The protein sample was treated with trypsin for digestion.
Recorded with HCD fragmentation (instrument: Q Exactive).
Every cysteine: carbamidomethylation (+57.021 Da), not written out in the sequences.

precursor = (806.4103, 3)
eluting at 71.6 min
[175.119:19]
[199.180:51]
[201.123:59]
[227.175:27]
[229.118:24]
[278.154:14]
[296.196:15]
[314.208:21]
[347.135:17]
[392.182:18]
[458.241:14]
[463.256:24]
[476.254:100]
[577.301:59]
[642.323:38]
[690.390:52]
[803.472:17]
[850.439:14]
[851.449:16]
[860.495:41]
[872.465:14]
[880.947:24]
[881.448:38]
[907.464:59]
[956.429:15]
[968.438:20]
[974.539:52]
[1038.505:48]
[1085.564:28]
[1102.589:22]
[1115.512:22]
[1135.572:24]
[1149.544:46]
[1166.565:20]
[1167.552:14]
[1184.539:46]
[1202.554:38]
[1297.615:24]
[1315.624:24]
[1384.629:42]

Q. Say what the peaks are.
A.
278.154  y2
476.254  y4
577.301  y5
690.390  y6
803.472  y7
860.495  y8
974.539  y9
1102.589  y10
229.118  b2
392.182  b3
642.323  b5
968.438  b8
1115.512  b9
1202.554  b10
1315.624  b11
458.241  y4-H2O
1085.564  y10-NH3
1184.539  b10-H2O
1297.615  b11-H2O
201.123  a2
199.180  int LL-CO
227.175  int LL

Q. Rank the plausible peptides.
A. DIYLHPDNFSIQNGLLTPTMK (99%)

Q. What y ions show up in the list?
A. y2, y4, y5, y6, y7, y8, y9 and y10.